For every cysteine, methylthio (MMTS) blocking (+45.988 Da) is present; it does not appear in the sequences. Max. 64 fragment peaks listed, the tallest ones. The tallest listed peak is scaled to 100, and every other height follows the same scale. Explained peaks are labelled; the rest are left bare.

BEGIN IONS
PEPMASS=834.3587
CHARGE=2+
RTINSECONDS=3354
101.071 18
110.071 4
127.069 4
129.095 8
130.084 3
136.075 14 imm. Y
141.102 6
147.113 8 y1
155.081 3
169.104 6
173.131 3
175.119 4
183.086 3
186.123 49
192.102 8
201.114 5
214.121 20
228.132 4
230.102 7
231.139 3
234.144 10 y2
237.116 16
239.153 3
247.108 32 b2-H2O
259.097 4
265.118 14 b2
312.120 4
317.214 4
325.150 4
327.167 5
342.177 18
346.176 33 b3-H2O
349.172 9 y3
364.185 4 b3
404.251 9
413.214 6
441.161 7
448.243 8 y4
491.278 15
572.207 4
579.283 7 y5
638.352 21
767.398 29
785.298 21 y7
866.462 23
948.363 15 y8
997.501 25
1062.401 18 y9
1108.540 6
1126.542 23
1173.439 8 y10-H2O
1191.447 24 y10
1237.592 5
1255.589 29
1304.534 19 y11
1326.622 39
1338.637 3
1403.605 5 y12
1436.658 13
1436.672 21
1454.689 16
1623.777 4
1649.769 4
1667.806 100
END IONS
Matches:
- YTVIENYGCMVDSK (prob. 99%)
Theoretical neutral mass: 1666.7041 Da; Intensity explained: 29%; Backbone bonds with an ion: 11 of 13
Probable co-eluting peptide: NVQAEEMVEFSSGLK/2 at m/z 834.40, with b2 214.121; b3 342.177; y4 404.251; b4 413.214; y6 638.352; y7 767.398; y8 866.462; y9 997.501; y10 1126.542; y11 1255.589; y12 1326.622; y13 1454.689

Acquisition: In terms of species, the sample is from Acipenser baerii. For digestion, trypsin was used. The experiment used Orbitrap Exploris 480 as its mass spectrometer.